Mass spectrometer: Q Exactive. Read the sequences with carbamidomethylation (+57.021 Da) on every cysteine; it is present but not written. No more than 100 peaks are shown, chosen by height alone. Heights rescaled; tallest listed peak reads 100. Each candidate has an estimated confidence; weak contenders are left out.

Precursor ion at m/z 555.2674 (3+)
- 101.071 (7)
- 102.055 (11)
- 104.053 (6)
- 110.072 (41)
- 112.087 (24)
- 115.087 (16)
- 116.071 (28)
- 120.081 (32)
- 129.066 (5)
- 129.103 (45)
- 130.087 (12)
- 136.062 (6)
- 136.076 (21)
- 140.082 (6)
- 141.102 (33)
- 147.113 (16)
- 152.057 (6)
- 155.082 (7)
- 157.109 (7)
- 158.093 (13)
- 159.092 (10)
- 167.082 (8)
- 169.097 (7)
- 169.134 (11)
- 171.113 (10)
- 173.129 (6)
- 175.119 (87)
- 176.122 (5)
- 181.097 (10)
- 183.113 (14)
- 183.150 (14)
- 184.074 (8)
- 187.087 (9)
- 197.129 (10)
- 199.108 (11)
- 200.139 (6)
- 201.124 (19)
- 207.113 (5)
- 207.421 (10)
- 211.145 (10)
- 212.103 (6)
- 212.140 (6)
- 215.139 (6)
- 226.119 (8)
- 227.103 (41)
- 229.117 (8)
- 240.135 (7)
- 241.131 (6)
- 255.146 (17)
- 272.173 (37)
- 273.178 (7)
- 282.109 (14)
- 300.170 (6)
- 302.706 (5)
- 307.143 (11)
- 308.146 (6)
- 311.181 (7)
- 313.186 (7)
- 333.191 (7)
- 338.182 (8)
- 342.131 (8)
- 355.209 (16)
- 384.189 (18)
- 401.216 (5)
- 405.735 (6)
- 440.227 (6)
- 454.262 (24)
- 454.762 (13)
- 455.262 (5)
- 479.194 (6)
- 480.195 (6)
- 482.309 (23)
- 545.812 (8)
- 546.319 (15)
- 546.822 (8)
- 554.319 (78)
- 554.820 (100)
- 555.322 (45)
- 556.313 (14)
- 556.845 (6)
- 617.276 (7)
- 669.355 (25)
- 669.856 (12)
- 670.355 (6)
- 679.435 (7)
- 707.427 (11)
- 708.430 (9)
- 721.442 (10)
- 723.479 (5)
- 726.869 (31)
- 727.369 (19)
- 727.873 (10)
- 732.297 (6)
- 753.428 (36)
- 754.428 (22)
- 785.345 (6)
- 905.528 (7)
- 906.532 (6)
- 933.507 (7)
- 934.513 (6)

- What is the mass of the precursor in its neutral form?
  1662.780 Da [(m/z − 1.00728) × 3].

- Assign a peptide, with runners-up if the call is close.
  1. IDMDRVDGLS(ph)PLPR: 99%

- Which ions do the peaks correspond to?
  175.12: y1; 272.17: y2; 726.87: y13-98^2; 669.36: y12-98^2; 112.09: immonium R-17; 482.31: y4; 201.12: a2; 727.37: y13-98^2 iso1; 255.15: y2-17; 546.32: y10-98^2; 158.09: y1-17; 669.86: y12-98^2 iso1; 307.14: b5-18^2; 721.44: y7-98; 727.87: y13-98^2 iso2; 229.12: b2; 546.82: y10-98^2 iso1; 157.11: y1-18; 273.18: y2 iso1; 104.05: immonium M; 670.36: y12-98^2 iso2; 176.12: y1 iso1; 401.22: y7-18^2

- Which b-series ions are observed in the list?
  b2.

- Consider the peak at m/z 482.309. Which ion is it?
  m/z 482.309 is due to y4, that is, the last 4 residues (PLPR), charge 1+.

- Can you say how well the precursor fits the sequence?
  Calculation gives m/z 555.2673, hence an error of +0.2 ppm.